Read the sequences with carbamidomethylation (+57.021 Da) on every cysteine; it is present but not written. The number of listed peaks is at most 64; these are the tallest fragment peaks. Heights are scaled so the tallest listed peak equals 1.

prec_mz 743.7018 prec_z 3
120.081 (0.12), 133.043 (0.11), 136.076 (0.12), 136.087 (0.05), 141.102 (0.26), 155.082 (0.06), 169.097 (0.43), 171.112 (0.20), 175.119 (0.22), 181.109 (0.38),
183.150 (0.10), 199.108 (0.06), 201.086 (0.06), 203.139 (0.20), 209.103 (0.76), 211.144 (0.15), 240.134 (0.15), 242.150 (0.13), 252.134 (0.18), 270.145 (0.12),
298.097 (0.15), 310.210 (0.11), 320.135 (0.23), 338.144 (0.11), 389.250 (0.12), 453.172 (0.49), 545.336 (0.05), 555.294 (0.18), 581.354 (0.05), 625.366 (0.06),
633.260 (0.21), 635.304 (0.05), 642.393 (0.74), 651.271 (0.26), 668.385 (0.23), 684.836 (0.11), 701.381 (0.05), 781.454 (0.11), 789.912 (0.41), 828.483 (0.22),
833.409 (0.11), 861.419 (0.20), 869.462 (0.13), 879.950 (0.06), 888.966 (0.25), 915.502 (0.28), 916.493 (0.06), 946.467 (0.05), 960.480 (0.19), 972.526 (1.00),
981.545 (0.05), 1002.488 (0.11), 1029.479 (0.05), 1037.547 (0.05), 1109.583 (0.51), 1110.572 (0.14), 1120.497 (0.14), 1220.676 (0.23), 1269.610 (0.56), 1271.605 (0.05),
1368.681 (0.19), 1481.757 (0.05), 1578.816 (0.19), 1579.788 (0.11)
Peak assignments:
ion	m/z
y1 +R	175.119
y3 +IT	389.250
y5 +GV	545.336
y6 +P	642.393
y7 +W	828.483
y8 +S	915.502
y9 +G	972.526
y10 +H	1109.583
y10++	555.294
y11 +C	1269.610
y11++	635.304
y12 +V	1368.681
y12++	684.836
y13 +L	1481.757
y14 +P	1578.816
y14++	789.912
y16++ +PT	888.966
y17++ +D	946.467
b2 +HA	209.103
b3 +E	338.144
b4 +D	453.172
b6 +PT	651.271
b8 +PL	861.419
b9 +V	960.480
b10 +C	1120.497
y6-NH3	625.366
y16-H2O++	879.950
y18-NH3++	1002.488
b3-H2O	320.135
b6-H2O	633.260
a2	181.109
a8	833.409
int. PG	155.082
int. PT-CO	171.112
int. PL-CO	183.150
int. PT	199.108
int. AE	201.086
int. PL	211.144
int. CH	298.097
int. PLV	310.210
immonium C(cam)	133.043
Shortlist:
1) HAEDPTPLVCHGSWPGVITR (very high, 99%)
Elemental formula: C98H149N29O29S | Precursor error: +1.7 ppm | Explained intensity: 75% | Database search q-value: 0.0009 | Protein: dITP/XTP pyrophosphatase (rdgB, Q8XCU5) | Taxon: Escherichia coli

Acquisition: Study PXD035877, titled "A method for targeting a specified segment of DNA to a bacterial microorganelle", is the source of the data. Derived from Escherichia coli. Sample conditions: strain: JW0336 (Keio collection, lacI deletion); material: affinity-purified Pdu microcompartments; treatment: L-arabinose induction; dose: 0.4% L-arabinose; time: 1 h induction; medium: M9 minimal medium with 0.2% glucose; extract: SDS-PAGE gel band tryptic digest; method: nanoLC C18, solariX XR FT-ICR, HCD MS/MS. The protease used was trypsin. Peptide fragmentation: HCD.